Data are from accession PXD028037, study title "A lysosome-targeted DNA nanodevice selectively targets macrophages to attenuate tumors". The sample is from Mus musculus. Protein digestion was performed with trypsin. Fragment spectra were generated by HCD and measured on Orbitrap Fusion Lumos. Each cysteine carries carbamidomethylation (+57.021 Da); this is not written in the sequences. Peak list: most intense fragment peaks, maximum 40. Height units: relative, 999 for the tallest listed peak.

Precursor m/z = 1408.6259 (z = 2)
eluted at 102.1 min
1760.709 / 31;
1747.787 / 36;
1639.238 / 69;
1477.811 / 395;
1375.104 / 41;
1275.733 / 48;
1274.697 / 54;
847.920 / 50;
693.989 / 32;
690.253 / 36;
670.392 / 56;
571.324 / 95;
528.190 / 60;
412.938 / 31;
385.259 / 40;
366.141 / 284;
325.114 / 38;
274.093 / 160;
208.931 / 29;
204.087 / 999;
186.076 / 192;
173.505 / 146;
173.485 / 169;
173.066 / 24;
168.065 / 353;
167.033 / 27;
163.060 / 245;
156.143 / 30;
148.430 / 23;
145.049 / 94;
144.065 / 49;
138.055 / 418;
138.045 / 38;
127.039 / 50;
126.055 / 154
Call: LN(+1540.53)YTLVGEPLR isolated at M+1, high
PTMs: an N-glycan of composition HexNAc2Hex7 on N2
Elemental formula: C116H191N17O62
Intensity explained: 65%
Backbone bonds with an ion: 3 of 10
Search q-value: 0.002
Observed mass: 2815.237 Da (M+1 peak)
Residues the ladder does not order: L1-L5, G7-E8, P9-R11
Peak annotations: 138.055 oxonium HexNAc fragment, 144.065 oxonium HexNAc fragment, 168.065 oxonium HexNAc-2H2O, 186.076 oxonium HexNAc-H2O, 204.087 oxonium HexNAc, 366.141 oxonium HexHexNAc, 385.259 y3, 528.190 oxonium Hex2HexNAc, 571.324 y5, 670.392 y6, 1274.697 Y0, 1477.811 Y1